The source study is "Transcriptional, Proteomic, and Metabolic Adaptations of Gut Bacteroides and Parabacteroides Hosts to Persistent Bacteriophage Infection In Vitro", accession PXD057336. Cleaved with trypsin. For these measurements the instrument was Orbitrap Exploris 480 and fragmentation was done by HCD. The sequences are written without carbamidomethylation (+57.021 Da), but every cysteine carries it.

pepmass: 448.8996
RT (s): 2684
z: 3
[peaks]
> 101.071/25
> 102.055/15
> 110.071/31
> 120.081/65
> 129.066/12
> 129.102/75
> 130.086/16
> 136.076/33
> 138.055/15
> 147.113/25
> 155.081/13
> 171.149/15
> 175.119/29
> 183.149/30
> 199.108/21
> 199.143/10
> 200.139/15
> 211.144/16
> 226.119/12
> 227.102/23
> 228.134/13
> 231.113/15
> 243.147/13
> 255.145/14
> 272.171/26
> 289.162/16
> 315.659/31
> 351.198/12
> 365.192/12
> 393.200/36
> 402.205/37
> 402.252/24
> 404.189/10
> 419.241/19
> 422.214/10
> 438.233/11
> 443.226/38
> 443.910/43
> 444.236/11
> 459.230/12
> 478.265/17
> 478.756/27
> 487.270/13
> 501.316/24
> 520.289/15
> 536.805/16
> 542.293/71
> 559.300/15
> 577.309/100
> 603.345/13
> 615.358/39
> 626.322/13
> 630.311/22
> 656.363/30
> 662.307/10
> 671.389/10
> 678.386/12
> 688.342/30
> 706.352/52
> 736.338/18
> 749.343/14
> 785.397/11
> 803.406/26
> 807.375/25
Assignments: 175.119 is y1, 272.171 is y2, 419.241 is y3, 520.289 is y4, 577.309 is y5, 706.352 is y6, 803.406 is y7, 402.205 is y7^2, 243.147 is b2, 443.226 is b4, 542.293 is b5, 255.145 is y2-17, 559.300 is y5-18, 688.342 is y6-18, 785.397 is y7-18, 393.200 is y7-18^2, 226.119 is b2-17, 199.108 is int PE-28, 200.139 is int KA, 227.102 is int PE, 102.055 is immonium E, 120.081 is immonium F
Suggested sequence: NKAEVPEGTFPR
ID confidence: 90%
Precursor error: -4.7 ppm | Share of listed intensity explained: 45% | Precursor neutral mass: 1343.677 Da